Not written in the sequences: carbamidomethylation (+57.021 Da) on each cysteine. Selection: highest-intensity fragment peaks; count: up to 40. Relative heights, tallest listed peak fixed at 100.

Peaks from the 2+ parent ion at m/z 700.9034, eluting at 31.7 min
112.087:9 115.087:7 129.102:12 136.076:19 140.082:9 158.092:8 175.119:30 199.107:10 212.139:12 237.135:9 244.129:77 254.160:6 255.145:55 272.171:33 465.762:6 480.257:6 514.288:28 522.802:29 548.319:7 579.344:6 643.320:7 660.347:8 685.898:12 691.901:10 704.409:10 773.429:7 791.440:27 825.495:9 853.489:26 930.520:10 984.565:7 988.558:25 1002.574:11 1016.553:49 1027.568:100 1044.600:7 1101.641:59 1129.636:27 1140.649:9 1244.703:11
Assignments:
m/z 175.119: y1 +R
m/z 272.171: y2 +P
m/z 548.319: y4 +YI
m/z 704.409: y6 +GV
m/z 791.440: y7 +S
m/z 1044.600: y9 +PR
m/z 522.802: y9(2+)
m/z 579.344: y10(2+) +I
m/z 244.129: b3 +SGV
m/z 853.489: b9
m/z 1016.553: b10 +Y
m/z 1129.636: b11 +I
m/z 158.092: y1-NH3
m/z 254.160: y2-H2O
m/z 255.145: y2-NH3
m/z 773.429: y7-H2O
m/z 930.520: y8-NH3
m/z 465.762: y8-NH3(2+)
m/z 1027.568: y9-NH3
m/z 514.288: y9-NH3(2+)
m/z 1140.649: y10-NH3
m/z 825.495: a9
m/z 988.558: a10
m/z 1101.641: a11
m/z 691.901: prec-H2O(2+)
m/z 660.347: internal PRSGVY
m/z 112.087: immonium R-NH3
m/z 136.076: immonium Y
Candidates, best first:
- SGVIPRSGVYIPR, probability 0.99
Mods: none
Matched intensity: 86%
Observed mass: 1399.792 Da
Residues whose order the peaks leave open: S1-V3, P5-R6, G8-V9

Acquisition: Sample details: run type: standard. Acquired with HCD fragmentation. Origin: chemical peptide synthesis.